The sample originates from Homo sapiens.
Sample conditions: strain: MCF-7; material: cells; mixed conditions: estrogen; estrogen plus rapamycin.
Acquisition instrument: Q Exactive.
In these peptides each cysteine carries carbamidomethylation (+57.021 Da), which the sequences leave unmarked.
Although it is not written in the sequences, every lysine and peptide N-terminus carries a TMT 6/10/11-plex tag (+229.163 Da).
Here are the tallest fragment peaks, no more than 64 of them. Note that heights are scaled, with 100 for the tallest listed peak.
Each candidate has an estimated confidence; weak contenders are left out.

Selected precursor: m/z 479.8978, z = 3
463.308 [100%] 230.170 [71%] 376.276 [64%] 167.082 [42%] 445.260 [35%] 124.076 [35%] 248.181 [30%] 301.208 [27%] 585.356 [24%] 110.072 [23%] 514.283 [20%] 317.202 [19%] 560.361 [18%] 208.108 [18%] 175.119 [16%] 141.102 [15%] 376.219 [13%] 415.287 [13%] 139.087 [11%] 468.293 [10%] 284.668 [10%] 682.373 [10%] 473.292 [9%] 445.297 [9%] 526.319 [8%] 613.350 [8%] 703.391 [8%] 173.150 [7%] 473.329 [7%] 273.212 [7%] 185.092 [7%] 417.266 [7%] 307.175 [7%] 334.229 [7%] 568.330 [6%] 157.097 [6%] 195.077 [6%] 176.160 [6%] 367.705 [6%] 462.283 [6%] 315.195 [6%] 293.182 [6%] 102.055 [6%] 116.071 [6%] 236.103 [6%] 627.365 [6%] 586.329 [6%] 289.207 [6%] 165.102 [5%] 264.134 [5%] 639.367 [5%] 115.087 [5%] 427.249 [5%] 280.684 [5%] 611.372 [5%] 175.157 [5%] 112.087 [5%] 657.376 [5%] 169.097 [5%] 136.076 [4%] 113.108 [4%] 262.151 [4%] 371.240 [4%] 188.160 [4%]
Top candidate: SQS[+79.9663]VS[+79.9663]PSK, firm, 99%
Molecular formula: C49[13C]8H100N12[15N]2O24P2; Monoisotopic mass: 1436.6719 Da; Mass error: -0.2 ppm; Bond coverage: 5 of 7; Species: Homo sapiens; Residues whose order the peaks leave open: S3-S5
Marked peaks: 376.28 [y1], 463.31 [y2], 560.36 [y3], 280.68 [y3²⁺], 317.20 [b1], 445.26 [b2], 445.30 [y2-H2O], 315.20 [y4-H3PO4²⁺], 427.25 [b2-H2O], 514.28 [b3-H3PO4], 613.35 [b4-H3PO4], 289.21 [a1], 417.27 [a2], 230.17 [whole tag]